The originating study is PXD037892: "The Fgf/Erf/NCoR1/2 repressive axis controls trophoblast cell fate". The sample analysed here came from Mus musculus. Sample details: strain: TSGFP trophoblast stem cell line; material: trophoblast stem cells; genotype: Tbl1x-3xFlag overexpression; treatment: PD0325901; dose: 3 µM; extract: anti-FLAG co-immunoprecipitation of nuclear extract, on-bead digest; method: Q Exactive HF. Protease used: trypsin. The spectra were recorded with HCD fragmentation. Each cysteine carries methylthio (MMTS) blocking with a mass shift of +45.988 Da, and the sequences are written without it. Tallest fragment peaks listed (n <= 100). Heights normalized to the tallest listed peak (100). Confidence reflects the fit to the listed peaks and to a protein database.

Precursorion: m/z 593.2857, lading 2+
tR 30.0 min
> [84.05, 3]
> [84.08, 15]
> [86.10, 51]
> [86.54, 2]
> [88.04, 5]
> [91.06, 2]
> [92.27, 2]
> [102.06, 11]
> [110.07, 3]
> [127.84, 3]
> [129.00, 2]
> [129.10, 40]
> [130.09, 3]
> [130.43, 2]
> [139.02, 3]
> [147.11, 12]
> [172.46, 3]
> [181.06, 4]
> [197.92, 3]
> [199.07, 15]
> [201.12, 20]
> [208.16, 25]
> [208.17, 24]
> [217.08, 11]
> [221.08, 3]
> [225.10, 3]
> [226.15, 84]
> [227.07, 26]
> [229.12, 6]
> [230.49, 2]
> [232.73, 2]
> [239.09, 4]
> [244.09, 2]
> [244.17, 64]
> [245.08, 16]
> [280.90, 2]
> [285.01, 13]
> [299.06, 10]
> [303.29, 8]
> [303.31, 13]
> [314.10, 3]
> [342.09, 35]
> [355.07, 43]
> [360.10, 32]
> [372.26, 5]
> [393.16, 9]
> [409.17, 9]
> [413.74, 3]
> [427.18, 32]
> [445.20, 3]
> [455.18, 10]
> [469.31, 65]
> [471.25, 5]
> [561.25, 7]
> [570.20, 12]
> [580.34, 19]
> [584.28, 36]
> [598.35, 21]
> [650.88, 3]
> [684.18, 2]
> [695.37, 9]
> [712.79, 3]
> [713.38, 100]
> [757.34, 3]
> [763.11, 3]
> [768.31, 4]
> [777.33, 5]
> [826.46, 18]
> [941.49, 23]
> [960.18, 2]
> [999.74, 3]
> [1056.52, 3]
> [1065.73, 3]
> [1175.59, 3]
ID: EDDIDEPKPK
Confidence: confident, 99%
Molecular formula: C50H80N12O21; Calculated mass: 1184.5561 Da; Precursor mass error: +0.6 ppm; Matched intensity: 72%; Protein match: Cell division cycle and apoptosis regulator protein 1 (Ccar1, Q8CH18); Residues: 816-825; Measured neutral mass: 1184.557 Da; Order taken from the database: none
Marked peaks:
immonium E-H2O: 84.05
immonium K-NH3: 84.08
immonium L/I: 86.10
immonium D: 88.04
a(1): 102.06
y(1)-H2O: 129.10
y(1)-NH3: 130.09
y(1): 147.11
int(DI-CO): 201.12
a(2): 217.08
y(2)-H2O: 226.15
b(2)-H2O: 227.07
int(DI): 229.12
y(2): 244.17
b(2): 245.08
b(3)-H2O: 342.09
b(3): 360.10
y(3): 372.26
y(7)++: 413.74
b(4)-H2O: 455.18
y(4): 469.31
y(8)++: 471.25
b(5)-H2O: 570.20
y(5)-H2O: 580.34
prec-H2O++: 584.28
y(5): 598.35
y(6)-H2O: 695.37
y(6): 713.38
y(7): 826.46
y(8): 941.49
y(9): 1056.52